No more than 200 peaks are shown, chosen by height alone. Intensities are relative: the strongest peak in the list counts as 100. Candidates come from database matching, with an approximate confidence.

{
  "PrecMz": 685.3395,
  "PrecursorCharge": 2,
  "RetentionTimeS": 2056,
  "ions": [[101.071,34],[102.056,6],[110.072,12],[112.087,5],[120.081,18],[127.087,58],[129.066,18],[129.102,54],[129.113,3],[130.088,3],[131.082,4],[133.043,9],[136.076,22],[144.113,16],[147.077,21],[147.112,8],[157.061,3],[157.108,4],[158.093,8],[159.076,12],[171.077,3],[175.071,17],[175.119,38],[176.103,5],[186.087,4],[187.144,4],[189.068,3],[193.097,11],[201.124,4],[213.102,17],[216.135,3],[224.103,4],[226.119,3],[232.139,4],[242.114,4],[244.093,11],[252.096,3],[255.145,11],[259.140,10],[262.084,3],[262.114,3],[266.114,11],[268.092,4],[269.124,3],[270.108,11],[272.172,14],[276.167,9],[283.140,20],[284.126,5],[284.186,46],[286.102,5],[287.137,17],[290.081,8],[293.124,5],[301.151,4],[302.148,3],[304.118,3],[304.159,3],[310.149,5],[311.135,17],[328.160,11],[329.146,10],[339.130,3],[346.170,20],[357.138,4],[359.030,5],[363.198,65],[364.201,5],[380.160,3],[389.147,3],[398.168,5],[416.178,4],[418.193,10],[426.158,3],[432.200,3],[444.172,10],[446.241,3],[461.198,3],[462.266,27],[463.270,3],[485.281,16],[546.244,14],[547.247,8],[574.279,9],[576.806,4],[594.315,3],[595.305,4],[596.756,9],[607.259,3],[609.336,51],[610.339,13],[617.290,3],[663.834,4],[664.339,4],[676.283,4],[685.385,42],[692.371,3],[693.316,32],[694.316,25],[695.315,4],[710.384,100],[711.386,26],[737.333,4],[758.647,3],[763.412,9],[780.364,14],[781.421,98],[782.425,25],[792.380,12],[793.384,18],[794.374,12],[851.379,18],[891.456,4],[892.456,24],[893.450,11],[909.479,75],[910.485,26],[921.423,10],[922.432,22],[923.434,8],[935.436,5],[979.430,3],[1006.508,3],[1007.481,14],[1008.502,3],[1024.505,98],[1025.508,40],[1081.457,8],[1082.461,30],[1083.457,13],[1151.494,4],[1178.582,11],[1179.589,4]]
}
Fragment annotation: 175.12 = y1 +R | 276.17 = y2 +T | 363.20 = y3 +S | 462.27 = y4 +V | 609.34 = y5 +F | 710.38 = y6 +T | 781.42 = y7 +A | 909.48 = y8 +Q | 1024.51 = y9 +D | 175.07 = b2 +SS | 346.17 = b3 +K[Carbamyl] | 461.20 = b4 +D | 1007.48 = b9 | 157.11 = y1-H2O | 158.09 = y1-NH3 | 259.14 = y2-NH3 | 692.37 = y6-H2O | 763.41 = y7-H2O | 892.46 = y8-NH3 | 446.24 = y8-H2O 2+ | 1178.58 = y10-NH3 | 157.06 = b2-H2O | 328.16 = b3-H2O | 329.15 = b3-NH3 | 444.17 = b4-NH3 | 147.08 = a2 | 244.09 = int DQ | 283.14 = int QAT-H2O | 287.14 = int K[Carbamyl]D | 301.15 = int QAT | 416.18 = int DQAT | 101.07 = imm(Q) | 112.09 = imm(R-NH3) | 120.08 = imm(F) | 129.11 = imm(R) | 364.20 = y3 isotope | 463.27 = y4 isotope | 610.34 = y5 isotope | 711.39 = y6 isotope | 782.43 = y7 isotope | 910.49 = y8 isotope | 1025.51 = y9 isotope | 1179.59 = y10-NH3 isotope
Putative IDs:
#1 SSK[Carbamyl]DQATFVSTR | 0.90
PTMs: carbamylation on K3 | Elemental formula: C56H92N18O22 | Monoisotopic mass: 1368.6634 Da | Precursor error: +0.8 ppm | Share of listed intensity explained: 53% | Bond coverage: 10 of 11 | Protein: Dolichyl-diphosphooligosaccharide--protein glycosyltransferase subunit 1 (DPMN_005286, A0A9D4MRV9) | Location: 503-514 | Species: Dreissena polymorpha | Order not fixed by the main ion series: none

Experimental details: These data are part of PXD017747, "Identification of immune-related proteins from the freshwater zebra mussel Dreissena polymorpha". This one is from Dreissena polymorpha. Proteins were proteolysed with trypsin. MS instrument: Q Exactive HF.